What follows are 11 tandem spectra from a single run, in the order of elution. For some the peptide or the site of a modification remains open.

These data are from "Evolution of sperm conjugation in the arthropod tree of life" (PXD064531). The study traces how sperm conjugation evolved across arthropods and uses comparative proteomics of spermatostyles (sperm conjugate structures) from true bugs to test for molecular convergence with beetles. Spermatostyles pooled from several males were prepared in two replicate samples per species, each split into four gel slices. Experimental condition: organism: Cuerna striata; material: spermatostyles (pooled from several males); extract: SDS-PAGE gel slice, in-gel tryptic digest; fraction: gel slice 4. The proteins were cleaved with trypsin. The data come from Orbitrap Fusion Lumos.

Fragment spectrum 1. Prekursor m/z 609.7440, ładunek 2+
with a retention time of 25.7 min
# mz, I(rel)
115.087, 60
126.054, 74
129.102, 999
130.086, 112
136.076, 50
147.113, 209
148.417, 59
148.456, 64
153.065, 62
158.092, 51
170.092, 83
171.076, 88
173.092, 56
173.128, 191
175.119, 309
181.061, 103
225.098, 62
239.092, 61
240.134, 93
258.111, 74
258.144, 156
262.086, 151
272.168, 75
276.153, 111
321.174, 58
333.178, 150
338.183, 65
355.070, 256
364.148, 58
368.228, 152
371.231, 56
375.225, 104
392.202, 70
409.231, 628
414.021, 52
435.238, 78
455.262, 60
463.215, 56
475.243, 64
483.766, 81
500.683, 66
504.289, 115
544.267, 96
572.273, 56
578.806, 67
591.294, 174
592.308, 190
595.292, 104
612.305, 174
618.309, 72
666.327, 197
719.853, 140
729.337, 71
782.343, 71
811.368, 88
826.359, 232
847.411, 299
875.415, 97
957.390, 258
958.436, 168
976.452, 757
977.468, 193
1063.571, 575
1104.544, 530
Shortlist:
1. NM[Oxidation]MC[Carbamidomethyl]AADPHR [98%]
Calculated monoisotopic mass: 1217.4740 Da; Matched intensity: 20%; Observed mass: 1217.473 Da
Interpreted peaks: 409.23 y3, 175.12 y1, 957.39 y8, 826.36 y7, 666.33 y6, 262.09 b2, 595.29 y5, 392.20 y3-NH3, 158.09 y1-NH3

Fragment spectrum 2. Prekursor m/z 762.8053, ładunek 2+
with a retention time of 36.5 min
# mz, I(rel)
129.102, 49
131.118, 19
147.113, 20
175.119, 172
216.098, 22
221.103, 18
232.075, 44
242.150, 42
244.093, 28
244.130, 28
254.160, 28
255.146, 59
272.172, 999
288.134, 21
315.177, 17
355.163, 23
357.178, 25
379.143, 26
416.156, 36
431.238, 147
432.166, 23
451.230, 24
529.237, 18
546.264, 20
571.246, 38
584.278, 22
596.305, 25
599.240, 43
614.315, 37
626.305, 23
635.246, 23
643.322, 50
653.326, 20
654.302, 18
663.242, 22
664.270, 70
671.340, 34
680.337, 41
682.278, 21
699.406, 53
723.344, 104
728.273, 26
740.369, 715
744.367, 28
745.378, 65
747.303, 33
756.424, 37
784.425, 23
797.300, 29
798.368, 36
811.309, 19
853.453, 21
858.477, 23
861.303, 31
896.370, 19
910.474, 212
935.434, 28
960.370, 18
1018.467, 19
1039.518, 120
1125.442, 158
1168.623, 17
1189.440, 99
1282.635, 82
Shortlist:
1. AC[Carbamidomethyl]FM[Oxidation]HM[Oxidation]DVNDPR [90%]
Calculated monoisotopic mass: 1523.5956 Da; Matched intensity: 36%; Observed mass: 1523.596 Da
Interpreted peaks: 272.17 y2, 175.12 y1, 1189.44 b10-CH4SO, 255.15 y2-NH3, 232.08 b2, 599.24 b5-CH4SO, 861.30 b7-CH4SO, 254.16 y2-H2O, 935.43 y8-CH4SO, 379.14 b3, 635.25 a5, 663.24 b5, 960.37 b8-CH4SO

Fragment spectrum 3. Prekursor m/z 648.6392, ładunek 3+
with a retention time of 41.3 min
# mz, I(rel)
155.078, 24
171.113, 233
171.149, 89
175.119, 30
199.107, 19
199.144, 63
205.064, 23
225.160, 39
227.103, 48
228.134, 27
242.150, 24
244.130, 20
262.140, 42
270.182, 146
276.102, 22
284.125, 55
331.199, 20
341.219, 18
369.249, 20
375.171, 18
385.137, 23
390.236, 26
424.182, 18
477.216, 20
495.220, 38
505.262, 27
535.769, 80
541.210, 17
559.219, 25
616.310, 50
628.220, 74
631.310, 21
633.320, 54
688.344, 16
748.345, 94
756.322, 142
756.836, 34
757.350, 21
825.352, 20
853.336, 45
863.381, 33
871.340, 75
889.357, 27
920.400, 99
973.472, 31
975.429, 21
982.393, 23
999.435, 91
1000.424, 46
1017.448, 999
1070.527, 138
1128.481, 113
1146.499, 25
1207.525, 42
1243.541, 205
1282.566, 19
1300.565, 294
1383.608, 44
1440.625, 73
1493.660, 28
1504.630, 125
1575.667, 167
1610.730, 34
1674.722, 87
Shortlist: unidentified
Observed mass: 1942.896 Da

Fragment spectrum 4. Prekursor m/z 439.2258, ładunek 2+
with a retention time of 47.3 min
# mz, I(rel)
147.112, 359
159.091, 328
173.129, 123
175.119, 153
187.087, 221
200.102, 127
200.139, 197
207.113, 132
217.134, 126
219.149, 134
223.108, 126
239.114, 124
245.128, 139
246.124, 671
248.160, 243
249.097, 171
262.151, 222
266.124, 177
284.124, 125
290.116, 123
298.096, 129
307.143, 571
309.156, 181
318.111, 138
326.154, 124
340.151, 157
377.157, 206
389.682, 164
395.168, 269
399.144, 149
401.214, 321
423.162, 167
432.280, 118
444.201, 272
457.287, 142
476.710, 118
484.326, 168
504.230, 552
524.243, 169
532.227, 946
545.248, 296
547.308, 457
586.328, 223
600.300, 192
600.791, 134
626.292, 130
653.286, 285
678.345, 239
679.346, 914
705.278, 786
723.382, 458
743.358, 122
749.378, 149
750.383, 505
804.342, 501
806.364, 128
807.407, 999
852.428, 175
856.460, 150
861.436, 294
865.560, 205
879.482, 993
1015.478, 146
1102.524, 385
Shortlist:
1. AGAMDALTK [90%]
Calculated monoisotopic mass: 876.4375 Da; Matched intensity: 9%; Observed mass: 876.437 Da
Interpreted peaks: 547.31 y5, 147.11 y1, 248.16 y2, 678.35 y6, 749.38 y7, 200.10 b3, 432.28 y4
Likely interfering peptide: SWHQEHFVC[Carbamidomethyl]THC[Carbamidomethyl]K [z=4] - 307.14 y2, 444.20 y3, 545.25 y4, 705.28 y5, 804.34 y6

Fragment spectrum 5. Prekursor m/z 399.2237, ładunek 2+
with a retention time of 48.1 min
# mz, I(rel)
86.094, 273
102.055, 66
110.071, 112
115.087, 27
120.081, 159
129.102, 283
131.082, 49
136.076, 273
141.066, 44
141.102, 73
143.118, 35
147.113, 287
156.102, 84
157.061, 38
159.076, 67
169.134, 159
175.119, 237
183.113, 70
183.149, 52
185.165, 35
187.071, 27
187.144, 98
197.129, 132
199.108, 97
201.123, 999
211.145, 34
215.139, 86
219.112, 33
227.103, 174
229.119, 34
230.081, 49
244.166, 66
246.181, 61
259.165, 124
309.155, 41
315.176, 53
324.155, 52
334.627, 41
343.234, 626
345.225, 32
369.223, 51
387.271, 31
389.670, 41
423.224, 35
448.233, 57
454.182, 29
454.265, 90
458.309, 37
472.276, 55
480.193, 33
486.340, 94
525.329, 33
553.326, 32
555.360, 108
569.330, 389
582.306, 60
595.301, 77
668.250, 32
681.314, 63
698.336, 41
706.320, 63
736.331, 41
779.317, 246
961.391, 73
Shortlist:
1. DIPEPVK [85%]
Calculated monoisotopic mass: 796.4331 Da; Matched intensity: 46%; Observed mass: 796.433 Da
Interpreted peaks: 201.12 a2, 343.23 y3, 569.33 y5, 147.11 y1, 129.10 y1-H2O, 86.09 L/I immonium, 454.27 y4-H2O, 102.06 E immonium, 246.18 y2, 472.28 y4, 324.16 internal PEP, 423.22 internal PEPV, 229.12 b2

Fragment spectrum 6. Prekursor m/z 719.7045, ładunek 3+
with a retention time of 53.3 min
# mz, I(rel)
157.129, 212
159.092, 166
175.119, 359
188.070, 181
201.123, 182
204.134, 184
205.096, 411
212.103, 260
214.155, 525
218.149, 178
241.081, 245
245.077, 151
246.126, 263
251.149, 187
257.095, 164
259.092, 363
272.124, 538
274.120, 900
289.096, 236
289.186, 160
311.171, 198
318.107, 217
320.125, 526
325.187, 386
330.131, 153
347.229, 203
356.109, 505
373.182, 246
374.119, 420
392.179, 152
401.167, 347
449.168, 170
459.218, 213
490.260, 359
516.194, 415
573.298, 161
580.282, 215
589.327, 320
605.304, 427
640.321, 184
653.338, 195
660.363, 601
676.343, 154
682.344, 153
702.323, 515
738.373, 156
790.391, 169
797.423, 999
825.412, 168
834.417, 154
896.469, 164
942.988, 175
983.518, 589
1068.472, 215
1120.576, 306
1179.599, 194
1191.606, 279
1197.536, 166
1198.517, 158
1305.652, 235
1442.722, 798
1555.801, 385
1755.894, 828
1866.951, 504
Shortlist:
1. LC[Carbamidomethyl]QSILHNAHSVHAVSNAAK [99%]
Calculated monoisotopic mass: 2156.0909 Da; Matched intensity: 44%; Observed mass: 2156.092 Da
Interpreted peaks: 797.42 y8, 274.12 b2, 1755.89 y17, 1442.72 y14, 660.36 y7, 983.52 y10, 1866.95 y18-NH3, 1555.80 y15, 490.26 y5, 589.33 y6, 1120.58 y11, 1191.61 y12, 246.13 a2, 289.10 internal C[Carbamidomethyl]Q, 1305.65 y13, 653.34 y13²⁺, 251.15 internal LH, 201.12 y2-NH3, 218.15 y2, 825.41 b15-H2O²⁺, 289.19 y3, 834.42 b15²⁺

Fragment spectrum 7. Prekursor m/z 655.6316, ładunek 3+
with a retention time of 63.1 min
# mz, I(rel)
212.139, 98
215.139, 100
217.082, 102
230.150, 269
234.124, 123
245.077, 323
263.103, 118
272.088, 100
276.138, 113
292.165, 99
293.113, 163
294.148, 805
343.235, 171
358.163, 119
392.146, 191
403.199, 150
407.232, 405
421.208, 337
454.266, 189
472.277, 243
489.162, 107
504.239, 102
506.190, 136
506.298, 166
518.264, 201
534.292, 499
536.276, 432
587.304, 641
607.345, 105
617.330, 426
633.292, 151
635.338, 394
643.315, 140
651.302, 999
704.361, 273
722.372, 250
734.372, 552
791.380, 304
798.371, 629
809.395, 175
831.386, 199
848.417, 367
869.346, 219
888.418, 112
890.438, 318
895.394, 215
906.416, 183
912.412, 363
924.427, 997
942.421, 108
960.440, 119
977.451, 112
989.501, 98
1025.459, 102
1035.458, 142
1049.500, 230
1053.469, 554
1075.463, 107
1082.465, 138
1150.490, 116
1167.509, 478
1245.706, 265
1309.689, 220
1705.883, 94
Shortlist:
1. KYELTSSDENFDEIM[Oxidation]K [99%]
Calculated monoisotopic mass: 1963.8721 Da; Matched intensity: 78%; Observed mass: 1963.873 Da
Interpreted peaks: 651.30 y5, 924.43 b8, 294.15 y2, 587.30 y5-CH4SO, 798.37 y6, 1053.47 b9, 734.37 y6-CH4SO, 534.29 b4, 1167.51 b10, 536.28 y4, 617.33 b5-H2O, 407.23 y3, 635.34 b5, 848.42 y7-CH4SO, 912.41 y7, 421.21 b3, 245.08 internal DE, 704.36 b6-H2O, 230.15 y2-CH4SO, 722.37 b6, 472.28 y4-CH4SO, 895.39 y7-NH3, 518.26 y4-H2O, 392.15 internal FDE, 906.42 b8-H2O, 343.24 y3-CH4SO, 506.30 a4, 293.11 internal YE, 633.29 y5-H2O, 403.20 b3-H2O, 1035.46 b9-H2O, 506.19 internal DENF, 358.16 internal DEI, 263.10 internal FD, 1150.49 b10-NH3, 276.14 y2-H2O, 977.45 y8-CH4SO, 607.35 a5, 217.08 internal DE-CO, 215.14 internal LT, 292.17 b2

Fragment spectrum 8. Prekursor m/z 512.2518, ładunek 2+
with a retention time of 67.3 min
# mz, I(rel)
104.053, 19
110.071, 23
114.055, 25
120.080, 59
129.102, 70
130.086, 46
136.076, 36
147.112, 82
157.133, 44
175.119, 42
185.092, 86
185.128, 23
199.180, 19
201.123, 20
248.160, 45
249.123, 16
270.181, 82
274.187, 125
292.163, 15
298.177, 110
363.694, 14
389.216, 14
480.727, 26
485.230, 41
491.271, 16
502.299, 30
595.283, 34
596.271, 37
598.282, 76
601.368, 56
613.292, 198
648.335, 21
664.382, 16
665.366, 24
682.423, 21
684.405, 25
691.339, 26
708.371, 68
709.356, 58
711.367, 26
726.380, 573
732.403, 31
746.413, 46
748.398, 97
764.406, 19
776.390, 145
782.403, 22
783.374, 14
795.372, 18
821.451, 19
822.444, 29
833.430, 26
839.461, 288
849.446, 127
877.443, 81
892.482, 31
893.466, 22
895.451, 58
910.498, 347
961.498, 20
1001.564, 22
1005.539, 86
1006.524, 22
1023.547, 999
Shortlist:
1. SGMM[Oxidation]VIDVR [80%]
2. SGM[Oxidation]MVIDVR [5%]
Observed mass: 1022.489 Da
Interpreted peaks, assuming the first: 274.19 y2, 748.40 y6, 601.37 y5, 175.12 y1, 502.30 y4, 684.41 y6-CH4SO, 104.05 M immonium, 389.22 y3

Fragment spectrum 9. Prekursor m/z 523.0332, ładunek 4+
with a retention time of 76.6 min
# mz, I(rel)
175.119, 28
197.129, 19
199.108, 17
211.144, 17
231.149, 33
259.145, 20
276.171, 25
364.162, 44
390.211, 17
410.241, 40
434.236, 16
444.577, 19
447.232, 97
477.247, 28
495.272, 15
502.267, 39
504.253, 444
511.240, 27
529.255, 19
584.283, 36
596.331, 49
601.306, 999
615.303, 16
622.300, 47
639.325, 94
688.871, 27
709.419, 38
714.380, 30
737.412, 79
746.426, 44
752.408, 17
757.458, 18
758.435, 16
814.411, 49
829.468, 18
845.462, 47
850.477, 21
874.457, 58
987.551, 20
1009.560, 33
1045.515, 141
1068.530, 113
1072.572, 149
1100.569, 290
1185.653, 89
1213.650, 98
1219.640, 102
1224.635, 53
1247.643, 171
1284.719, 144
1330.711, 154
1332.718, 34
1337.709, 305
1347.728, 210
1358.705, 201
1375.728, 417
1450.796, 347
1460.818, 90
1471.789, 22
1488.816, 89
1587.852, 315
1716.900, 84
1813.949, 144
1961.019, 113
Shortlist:
1. KFPEHLLRPPC[Carbamidomethyl]LPGGGTGR [99%]
Calculated monoisotopic mass: 2088.1051 Da; Matched intensity: 68%; Observed mass: 2088.104 Da
Interpreted peaks: 601.31 y7, 504.25 y6, 1375.73 b11, 1450.80 y14, 1587.85 y15, 1337.71 y13, 1347.73 a11, 1358.71 b11-NH3, 1813.95 y17, 1961.02 y18, 1068.53 y11, 447.23 y5, 639.33 b5, 1460.82 a12, 1488.82 b12, 1716.90 y16, 1224.64 y12, 622.30 b5-NH3, 746.43 internal PEHLLR, 364.16 internal PEH, 502.27 b4, 584.28 y7-NH3, 477.25 internal PEHL, 175.12 y1, 276.17 b2, 1471.79 b12-NH3, 259.15 b2-NH3, 752.41 b6, 211.14 internal LP, 390.21 y4

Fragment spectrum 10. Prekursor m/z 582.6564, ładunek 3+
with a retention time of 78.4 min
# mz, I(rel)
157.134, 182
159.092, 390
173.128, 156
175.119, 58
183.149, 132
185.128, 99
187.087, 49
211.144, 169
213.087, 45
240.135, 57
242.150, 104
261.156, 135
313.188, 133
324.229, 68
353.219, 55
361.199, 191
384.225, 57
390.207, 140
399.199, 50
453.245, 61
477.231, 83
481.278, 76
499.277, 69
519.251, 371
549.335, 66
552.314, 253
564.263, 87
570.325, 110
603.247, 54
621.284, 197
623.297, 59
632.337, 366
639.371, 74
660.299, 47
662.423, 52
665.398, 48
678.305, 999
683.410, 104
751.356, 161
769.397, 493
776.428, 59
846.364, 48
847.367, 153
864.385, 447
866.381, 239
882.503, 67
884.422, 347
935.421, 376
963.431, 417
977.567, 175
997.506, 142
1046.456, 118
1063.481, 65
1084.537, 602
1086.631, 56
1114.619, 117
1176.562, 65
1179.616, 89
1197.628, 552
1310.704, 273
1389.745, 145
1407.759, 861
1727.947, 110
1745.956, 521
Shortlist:
1. [Gln->pyro-Glu]-QVKPLLSLDHIESQR [99%]
Calculated monoisotopic mass: 1744.9472 Da; Matched intensity: 46%; Observed mass: 1744.947 Da
Interpreted peaks: 1407.76 y12, 1084.54 y9, 1197.63 y10, 1745.96 prec, 769.40 y6, 519.25 y4, 632.34 y5, 884.42 y7, 1310.70 y11, 977.57 b9, 1389.75 y12-H2O, 997.51 y8, 390.21 y3, 1114.62 b10, 1179.62 y10-H2O, 639.37 internal PLLSLD, 324.23 internal PLL, 549.34 b5, 175.12 y1, 1086.63 a10, 662.42 b6
Likely interfering peptide: ALQASVLQAWGGSSENK [z=3] - 185.13 b2, 261.16 y2, 313.19 b3, 384.23 b4, 477.23 y4, 564.26 y5, 570.33 b6, 621.28 y6, 678.31 y7, 683.41 b7, 864.39 y8, 882.50 b9, 935.42 y9, 1063.48 y10, 1176.56 y11

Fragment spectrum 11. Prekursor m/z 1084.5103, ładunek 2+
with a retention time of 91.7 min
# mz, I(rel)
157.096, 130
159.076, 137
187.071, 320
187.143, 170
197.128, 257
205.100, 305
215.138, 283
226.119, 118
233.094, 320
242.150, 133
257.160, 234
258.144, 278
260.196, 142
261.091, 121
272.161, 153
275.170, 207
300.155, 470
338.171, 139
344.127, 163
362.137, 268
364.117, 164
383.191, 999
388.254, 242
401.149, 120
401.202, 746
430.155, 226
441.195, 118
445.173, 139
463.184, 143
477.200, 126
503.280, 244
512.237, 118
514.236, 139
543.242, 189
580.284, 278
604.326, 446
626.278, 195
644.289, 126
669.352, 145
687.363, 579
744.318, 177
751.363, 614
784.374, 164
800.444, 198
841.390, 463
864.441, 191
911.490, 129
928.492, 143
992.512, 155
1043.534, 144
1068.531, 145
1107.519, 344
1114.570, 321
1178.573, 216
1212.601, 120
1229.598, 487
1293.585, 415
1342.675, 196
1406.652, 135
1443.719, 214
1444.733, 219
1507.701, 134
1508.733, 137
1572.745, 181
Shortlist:
1. DAITMETLDADQIM[Oxidation]TDIQK [99%]
Calculated monoisotopic mass: 2167.0025 Da; Matched intensity: 77%; Observed mass: 2167.006 Da
Interpreted peaks: 383.19 b4-H2O, 401.20 b4, 751.36 y6, 687.36 y6-CH4SO, 1229.60 y11-CH4SO, 300.16 b3, 604.33 y5, 1293.59 y11, 1107.52 y9, 1114.57 y10-CH4SO, 187.07 b2, 233.09 internal TM, 205.10 internal TM-CO, 215.14 internal IT, 258.14 y2-NH3, 362.14 internal TME, 197.13 internal IT-H2O, 503.28 y4, 388.25 y3, 257.16 y2-H2O, 430.16 internal DADQ, 1444.73 y13-CH4SO+i, 1178.57 y10, 1443.72 y13-CH4SO, 275.17 y2, 800.44 y7-CH4SO, 1342.68 y12-CH4SO, 864.44 y7, 744.32 b7-H2O, 187.14 internal IT-CO, 364.12 internal M[Oxidation]TD, 344.13 internal TME-H2O, 992.51 y8, 272.16 a3, 1043.53 y9-CH4SO, 463.18 internal TMET, 514.24 b5-H2O, 159.08 a2, 1507.70 y13, 242.15 internal QI, 477.20 internal IM[Oxidation]TD, 261.09 internal ME